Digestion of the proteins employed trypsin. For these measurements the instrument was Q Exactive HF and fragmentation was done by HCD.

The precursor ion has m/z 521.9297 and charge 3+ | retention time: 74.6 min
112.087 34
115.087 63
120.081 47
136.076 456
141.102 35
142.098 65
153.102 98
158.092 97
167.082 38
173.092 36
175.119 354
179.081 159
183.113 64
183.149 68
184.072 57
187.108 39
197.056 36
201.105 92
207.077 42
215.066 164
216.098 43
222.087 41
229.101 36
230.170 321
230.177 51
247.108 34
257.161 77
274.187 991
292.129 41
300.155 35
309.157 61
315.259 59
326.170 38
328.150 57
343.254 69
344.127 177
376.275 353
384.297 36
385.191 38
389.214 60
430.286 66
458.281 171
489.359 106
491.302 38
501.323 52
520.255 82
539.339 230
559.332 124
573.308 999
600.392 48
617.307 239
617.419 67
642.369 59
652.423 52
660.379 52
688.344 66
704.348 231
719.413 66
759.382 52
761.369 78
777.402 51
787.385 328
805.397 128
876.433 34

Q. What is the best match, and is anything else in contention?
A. [+229.1629]-IDDMTAAPMDVR
Chance of being right: 0.99
Alternative assignments: none found

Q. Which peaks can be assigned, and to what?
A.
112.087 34 immonium R-NH3
115.087 63 n/a
120.081 47 n/a
136.076 456 n/a
141.102 35 n/a
142.098 65 n/a
153.102 98 n/a
158.092 97 y1-NH3
167.082 38 n/a
173.092 36 internal-TA
175.119 354 y1
179.081 159 n/a
183.113 64 n/a
183.149 68 n/a
184.072 57 n/a
187.108 39 n/a
197.056 36 n/a
201.105 92 internal-PM-CO
207.077 42 n/a
215.066 164 n/a
216.098 43 n/a
222.087 41 n/a
229.101 36 internal-PM
230.170 321 tag ion
230.177 51 n/a
247.108 34 n/a
257.161 77 y2-NH3
274.187 991 y2
292.129 41 n/a
300.155 35 y5-H2O^2
309.157 61 y5^2
315.259 59 a1
326.170 38 n/a
328.150 57 n/a
343.254 69 b1
344.127 177 internal-PMD
376.275 353 n/a
384.297 36 n/a
385.191 38 n/a
389.214 60 y3
430.286 66 a2
458.281 171 b2
489.359 106 n/a
491.302 38 n/a
501.323 52 n/a
520.255 82 y4
539.339 230 n/a
559.332 124 n/a
573.308 999 b3
600.392 48 n/a
617.307 239 y5
617.419 67 n/a
642.369 59 n/a
652.423 52 n/a
660.379 52 n/a
688.344 66 y6
704.348 231 b4
719.413 66 n/a
759.382 52 y7
761.369 78 n/a
777.402 51 a5
787.385 328 b5-H2O
805.397 128 b5
876.433 34 b6

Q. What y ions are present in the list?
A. y1, y2, y3, y4, y5, y6 and y7.

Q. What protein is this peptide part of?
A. Replication protein A 32 kDa subunit (RPA2, P15927), residues 94 to 105.

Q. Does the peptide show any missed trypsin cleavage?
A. No missed cleavages.

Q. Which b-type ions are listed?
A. b1, b2, b3, b4, b5 and b6.